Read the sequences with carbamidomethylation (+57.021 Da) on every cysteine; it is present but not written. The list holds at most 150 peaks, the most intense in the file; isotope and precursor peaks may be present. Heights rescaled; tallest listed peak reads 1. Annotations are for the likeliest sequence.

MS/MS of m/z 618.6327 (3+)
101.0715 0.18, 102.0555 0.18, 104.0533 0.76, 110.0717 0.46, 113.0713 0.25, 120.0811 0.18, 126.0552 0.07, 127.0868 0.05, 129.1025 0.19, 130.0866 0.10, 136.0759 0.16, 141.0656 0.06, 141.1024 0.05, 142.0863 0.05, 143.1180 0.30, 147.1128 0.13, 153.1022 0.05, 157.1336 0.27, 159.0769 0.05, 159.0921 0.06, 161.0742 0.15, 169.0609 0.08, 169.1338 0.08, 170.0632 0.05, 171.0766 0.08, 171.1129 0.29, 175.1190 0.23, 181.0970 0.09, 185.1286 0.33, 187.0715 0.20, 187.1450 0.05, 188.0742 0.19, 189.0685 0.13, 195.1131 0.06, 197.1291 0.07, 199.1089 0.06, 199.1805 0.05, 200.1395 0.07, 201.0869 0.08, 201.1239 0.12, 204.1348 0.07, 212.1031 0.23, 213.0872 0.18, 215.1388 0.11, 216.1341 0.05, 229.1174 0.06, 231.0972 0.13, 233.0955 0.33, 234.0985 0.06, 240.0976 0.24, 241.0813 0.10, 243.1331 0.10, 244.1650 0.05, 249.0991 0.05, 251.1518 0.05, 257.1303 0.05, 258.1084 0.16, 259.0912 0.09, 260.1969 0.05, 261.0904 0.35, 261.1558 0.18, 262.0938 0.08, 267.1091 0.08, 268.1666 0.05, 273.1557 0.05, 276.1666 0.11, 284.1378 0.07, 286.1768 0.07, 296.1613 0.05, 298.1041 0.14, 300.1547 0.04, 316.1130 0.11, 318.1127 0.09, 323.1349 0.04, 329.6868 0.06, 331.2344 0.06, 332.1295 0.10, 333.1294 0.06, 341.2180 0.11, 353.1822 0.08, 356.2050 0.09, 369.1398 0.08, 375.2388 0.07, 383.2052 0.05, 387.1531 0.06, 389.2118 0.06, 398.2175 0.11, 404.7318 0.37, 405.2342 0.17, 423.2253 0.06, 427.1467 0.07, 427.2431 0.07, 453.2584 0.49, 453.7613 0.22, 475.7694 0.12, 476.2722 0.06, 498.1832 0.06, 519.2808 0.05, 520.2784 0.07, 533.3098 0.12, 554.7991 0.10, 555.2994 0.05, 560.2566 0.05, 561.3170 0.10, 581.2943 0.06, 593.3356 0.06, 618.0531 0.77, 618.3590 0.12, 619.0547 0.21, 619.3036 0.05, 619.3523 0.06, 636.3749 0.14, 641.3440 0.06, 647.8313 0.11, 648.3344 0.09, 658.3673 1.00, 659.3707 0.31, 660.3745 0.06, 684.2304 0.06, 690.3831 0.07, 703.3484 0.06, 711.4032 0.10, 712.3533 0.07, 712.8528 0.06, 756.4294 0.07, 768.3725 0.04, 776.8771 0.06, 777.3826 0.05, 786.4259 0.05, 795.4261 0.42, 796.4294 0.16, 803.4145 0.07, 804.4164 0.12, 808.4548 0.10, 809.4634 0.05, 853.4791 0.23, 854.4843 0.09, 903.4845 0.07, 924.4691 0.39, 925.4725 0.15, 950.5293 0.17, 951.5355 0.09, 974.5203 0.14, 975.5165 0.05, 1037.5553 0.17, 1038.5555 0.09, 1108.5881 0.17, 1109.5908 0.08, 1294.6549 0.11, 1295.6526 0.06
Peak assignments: 175.1190 -> y1 +R, 276.1666 -> y2 +T, 375.2388 -> y3 +V, 561.3170 -> y4 +W, 658.3673 -> y5 +P, 329.6868 -> y5++, 795.4261 -> y6 +H, 398.2175 -> y6++, 924.4691 -> y7 +E, 1037.5553 -> y8 +I, 519.2808 -> y8++, 1108.5881 -> y9 +A, 554.7991 -> y9++, 1294.6549 -> y11 +GE, 647.8313 -> y11++, 712.3533 -> y12++ +E, 776.8771 -> y13++ +E, 171.1129 -> b2 +LG, 641.3440 -> y5-NH3, 389.2118 -> y6-H2O++, 703.3484 -> y12-H2O++, 153.1022 -> b2-H2O, 143.1180 -> a2, 240.0976 -> internal GEA-H2O, 258.1084 -> internal GEA, 298.1041 -> internal EEG-H2O, 316.1130 -> internal EEG, 318.1127 -> internal GME, 383.2052 -> internal PWV, 387.1531 -> internal EGEA, 102.0555 -> Imm-E, 104.0533 -> Imm-M, 110.0717 -> Imm-H, 159.0921 -> Imm-W, 555.2994 -> y9++ iso1, 648.3344 -> y11++ iso1, 659.3707 -> y5 iso1, 660.3745 -> y5 iso2, 712.8528 -> y12++ iso1, 777.3826 -> y13++ iso1, 796.4294 -> y6 iso1, 925.4725 -> y7 iso1, 1038.5555 -> y8 iso1, 1109.5908 -> y9 iso1, 1295.6526 -> y11 iso1
Shortlist:
- LGMEEGEAIEHPWVTR (high, 99%)
Monoisotopic mass: 1852.8778 Da
Precursor mass error: -0.8 ppm
Bond coverage: 13 of 15
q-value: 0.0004
Precursor neutral mass: 1852.876 Da
Order not shown by the fragments: L1-G2, G6-E7

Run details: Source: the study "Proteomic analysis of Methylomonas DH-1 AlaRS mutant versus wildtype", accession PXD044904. The sample derives from Methylomonas sp. Recorded for this sample: strain: DH-1; material: cells; medium: nitrate mineral salts medium with 20% methane. Proteins were proteolysed with trypsin. Instrument and fragmentation method: Q Exactive Plus, HCD.